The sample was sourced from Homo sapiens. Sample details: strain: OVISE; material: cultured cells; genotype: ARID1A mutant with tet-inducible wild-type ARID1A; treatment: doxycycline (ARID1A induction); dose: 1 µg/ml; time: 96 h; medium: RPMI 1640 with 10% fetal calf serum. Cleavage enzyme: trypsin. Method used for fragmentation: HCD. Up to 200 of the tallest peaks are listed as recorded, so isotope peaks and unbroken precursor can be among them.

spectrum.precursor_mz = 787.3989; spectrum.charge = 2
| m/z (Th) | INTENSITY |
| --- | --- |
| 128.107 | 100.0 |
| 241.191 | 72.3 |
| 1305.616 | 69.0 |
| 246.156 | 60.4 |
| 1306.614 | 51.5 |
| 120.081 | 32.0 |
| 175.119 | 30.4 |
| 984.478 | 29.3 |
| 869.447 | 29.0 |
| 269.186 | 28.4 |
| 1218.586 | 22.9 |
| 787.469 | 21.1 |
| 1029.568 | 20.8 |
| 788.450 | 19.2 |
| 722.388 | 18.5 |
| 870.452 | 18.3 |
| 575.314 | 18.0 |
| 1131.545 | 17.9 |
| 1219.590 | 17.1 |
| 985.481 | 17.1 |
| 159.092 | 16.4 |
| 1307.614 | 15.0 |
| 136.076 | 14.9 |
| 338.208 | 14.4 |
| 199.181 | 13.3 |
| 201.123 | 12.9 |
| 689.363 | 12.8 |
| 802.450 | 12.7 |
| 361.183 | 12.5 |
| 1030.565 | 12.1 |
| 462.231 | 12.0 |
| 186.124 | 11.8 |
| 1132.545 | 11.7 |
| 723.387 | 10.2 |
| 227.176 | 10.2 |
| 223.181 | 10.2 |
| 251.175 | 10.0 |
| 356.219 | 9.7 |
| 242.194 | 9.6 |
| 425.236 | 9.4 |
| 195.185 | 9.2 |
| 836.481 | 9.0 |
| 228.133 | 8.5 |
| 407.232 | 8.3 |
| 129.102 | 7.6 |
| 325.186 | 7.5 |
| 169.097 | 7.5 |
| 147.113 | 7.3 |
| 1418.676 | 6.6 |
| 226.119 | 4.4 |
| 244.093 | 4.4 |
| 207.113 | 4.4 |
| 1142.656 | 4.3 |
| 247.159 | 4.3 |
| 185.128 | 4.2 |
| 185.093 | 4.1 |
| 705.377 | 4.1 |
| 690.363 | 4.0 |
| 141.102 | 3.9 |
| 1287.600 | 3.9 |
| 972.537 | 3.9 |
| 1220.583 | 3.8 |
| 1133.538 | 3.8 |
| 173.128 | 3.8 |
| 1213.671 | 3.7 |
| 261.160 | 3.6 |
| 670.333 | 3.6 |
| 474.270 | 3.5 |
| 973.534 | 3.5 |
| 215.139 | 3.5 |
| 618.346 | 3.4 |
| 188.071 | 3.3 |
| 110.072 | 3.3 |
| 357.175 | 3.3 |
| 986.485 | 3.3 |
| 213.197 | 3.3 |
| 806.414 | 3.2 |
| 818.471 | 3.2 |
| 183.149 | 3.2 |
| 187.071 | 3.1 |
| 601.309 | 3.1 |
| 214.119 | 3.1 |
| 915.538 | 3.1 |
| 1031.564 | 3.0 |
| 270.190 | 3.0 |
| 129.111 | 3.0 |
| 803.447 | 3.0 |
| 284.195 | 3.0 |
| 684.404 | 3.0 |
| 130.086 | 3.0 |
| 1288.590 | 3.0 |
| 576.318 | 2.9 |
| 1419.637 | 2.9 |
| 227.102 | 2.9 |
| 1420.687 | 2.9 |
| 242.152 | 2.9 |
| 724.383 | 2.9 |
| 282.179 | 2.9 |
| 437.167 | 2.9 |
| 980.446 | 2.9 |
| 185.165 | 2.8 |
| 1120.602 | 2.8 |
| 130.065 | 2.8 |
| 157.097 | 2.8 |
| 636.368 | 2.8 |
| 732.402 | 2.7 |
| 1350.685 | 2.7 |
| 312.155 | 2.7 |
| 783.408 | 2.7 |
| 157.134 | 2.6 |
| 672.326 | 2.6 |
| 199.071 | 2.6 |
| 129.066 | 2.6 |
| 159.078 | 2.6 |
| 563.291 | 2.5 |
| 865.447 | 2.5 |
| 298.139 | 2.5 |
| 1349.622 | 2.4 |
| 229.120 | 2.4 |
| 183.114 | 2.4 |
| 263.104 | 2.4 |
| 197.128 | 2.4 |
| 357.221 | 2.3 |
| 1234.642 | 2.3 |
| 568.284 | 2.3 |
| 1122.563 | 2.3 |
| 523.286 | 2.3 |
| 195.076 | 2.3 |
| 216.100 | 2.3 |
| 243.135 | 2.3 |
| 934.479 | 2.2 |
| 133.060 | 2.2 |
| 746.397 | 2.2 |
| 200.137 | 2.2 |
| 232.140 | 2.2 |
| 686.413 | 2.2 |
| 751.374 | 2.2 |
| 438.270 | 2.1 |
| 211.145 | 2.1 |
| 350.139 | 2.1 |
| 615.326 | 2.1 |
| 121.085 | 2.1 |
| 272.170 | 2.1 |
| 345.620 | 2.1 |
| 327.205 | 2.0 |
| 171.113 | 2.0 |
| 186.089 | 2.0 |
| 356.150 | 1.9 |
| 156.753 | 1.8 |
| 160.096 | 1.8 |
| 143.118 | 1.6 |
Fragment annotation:
- imm. F, 120.08
- imm. F iso1, 121.09
- a(1), 128.11
- a(1) iso1, 129.11
- int. DA-CO, 159.08
- int. LS-CO, 173.13
- y(1), 175.12
- int. LS-H2O, 183.11
- int. DA, 187.07
- int. LT-H2O, 197.13
- int. LS, 201.12
- int. LT, 215.14
- a(2), 241.19
- a(2) iso1, 242.19
- y(2), 246.16
- y(2) iso1, 247.16
- b(2)-H2O, 251.18
- int. FL, 261.16
- int. FD, 263.10
- b(2), 269.19
- b(2) iso1, 270.19
- b(3)-H2O, 338.21
- b(3), 356.22
- b(3) iso1, 357.22
- y(3), 361.18
- b(4)-H2O, 425.24
- int. SSFD, 437.17
- y(4), 462.23
- y(5), 575.31
- y(5) iso1, 576.32
- y(6), 722.39
- y(6) iso1, 723.39
- y(7), 869.45
- y(7) iso1, 870.45
- y(8), 984.48
- y(8) iso1, 985.48
- y(8) iso2, 986.49
- y(9), 1131.55
- y(9) iso1, 1132.55
- y(10), 1218.59
- y(10) iso1, 1219.59
- y(10) iso2, 1220.58
- y(11)-H2O, 1287.60
- y(11), 1305.62
- y(11) iso1, 1306.61
- y(11) iso2, 1307.61
- y(12), 1418.68
Call: (+42.01)-LLSSFDFFLTDAR (0.99)
Molecular formula: C74H108N16O22; Backbone bonds with an ion: 12 of 12; From protein: Ribosomal L1 domain-containing protein 1 (RSL1D1, O76021); Location: 148-160; Observed mass: 1572.783 Da; Residues the ladder does not order: none